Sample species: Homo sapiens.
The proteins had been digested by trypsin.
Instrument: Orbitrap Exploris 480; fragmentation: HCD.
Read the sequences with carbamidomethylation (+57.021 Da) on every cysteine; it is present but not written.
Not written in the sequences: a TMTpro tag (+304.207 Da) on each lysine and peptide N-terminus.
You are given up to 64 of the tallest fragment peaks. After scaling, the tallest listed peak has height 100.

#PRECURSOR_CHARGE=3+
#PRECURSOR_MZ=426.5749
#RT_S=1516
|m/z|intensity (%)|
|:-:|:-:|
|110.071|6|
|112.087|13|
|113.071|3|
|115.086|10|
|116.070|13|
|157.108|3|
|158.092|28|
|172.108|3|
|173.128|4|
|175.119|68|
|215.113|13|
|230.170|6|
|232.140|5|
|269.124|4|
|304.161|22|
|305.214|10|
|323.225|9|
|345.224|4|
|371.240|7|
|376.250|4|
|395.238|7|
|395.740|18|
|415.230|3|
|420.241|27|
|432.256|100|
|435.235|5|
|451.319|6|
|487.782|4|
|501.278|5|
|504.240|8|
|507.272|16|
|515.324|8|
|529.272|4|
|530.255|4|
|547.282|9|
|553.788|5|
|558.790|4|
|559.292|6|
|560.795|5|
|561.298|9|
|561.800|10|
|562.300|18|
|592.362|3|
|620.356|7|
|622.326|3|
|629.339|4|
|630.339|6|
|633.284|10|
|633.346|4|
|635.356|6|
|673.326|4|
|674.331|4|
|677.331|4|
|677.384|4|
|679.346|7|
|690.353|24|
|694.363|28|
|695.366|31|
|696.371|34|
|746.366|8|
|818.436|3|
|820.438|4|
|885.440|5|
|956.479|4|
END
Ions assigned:
m/z 112.09: imm. R-NH3
m/z 157.11: y1-H2O
m/z 158.09: y1-NH3
m/z 175.12: y1
m/z 304.16: y2
m/z 305.21: tag ion
m/z 323.23: b3 2+
m/z 376.25: b1
m/z 487.78: b6 2+
m/z 504.24: y4
m/z 515.32: b2-NH3
m/z 633.28: y5
m/z 746.37: y6
m/z 885.44: y7-NH3
ID: ARLEAEER
Posterior probability: 99%
Modified residues: only the fixed ones
Monoisotopic mass: 1276.7060 Da
Precursor error: -2.4 ppm
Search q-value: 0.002
Observed mass: 1276.703 Da